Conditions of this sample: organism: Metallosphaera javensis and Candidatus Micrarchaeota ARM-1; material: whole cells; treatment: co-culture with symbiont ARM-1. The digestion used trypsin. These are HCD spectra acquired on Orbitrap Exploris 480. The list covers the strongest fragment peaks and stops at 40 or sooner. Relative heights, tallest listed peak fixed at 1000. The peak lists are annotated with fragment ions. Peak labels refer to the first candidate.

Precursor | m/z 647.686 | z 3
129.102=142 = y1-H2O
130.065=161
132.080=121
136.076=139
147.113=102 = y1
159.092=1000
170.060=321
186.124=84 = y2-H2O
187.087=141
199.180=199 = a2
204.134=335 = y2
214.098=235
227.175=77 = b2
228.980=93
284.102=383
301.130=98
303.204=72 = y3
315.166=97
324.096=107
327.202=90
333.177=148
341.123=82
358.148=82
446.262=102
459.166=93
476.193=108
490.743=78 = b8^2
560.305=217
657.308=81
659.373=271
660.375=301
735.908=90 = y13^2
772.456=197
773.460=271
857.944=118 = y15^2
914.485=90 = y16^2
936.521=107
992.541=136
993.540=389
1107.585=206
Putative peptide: ILEDTRHDVFLAEVVGK
Match confidence: 0.90
Modified residues: none; Theoretical neutral mass: 1940.0367 Da; Matched intensity: 19%; Cleavages seen: 7 of 16; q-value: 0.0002; Stretches of unproven order: E3-D4, T5-D8, V9-V14